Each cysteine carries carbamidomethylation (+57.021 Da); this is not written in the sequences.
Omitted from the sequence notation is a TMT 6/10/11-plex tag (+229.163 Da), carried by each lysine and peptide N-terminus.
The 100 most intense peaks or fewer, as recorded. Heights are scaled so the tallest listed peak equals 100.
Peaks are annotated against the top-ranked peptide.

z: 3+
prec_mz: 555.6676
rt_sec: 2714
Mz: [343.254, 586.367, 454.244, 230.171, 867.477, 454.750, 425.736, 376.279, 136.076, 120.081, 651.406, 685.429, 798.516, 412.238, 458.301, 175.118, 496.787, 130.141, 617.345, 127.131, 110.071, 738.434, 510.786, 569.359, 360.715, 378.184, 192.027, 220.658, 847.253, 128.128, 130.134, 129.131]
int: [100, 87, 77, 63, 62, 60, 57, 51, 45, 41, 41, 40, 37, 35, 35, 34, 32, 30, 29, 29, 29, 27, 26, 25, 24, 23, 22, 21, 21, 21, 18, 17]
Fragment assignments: 175.118 y1, 458.301 y4, 586.367 y5, 685.429 y6, 798.516 y7, 343.254 b1, 651.406 b4, 738.434 b5, 867.477 b6, 230.171 tag ion, 127.131 reporter ion, 128.128 reporter ion, 129.131 reporter ion, 130.134 reporter ion, 130.141 reporter ion
Assignment: LPPNSELVQAVLR
Reliability: 0.99
Modifications: only the fixed ones; Elemental formula: C72[13C]4H130N19[15N]O21; Calculated mass: 1663.9824 Da; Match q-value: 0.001; Measured neutral mass: 1663.981 Da

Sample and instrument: The sample was prepared from Homo sapiens. Vitreous lysed with protease and phosphatase inhibitors, acetone-precipitated, trypsin-digested, TMT-labelled, high-pH RP fractionated into 9 fractions, IMAC phosphopeptide enrichment; nanoLC-MS/MS on Orbitrap Exploris 480 with FAIMS, DDA HCD. Experimental condition: material: vitreous humor. The digestion used trypsin. The spectra come from Orbitrap Exploris 480, and fragmentation was by HCD.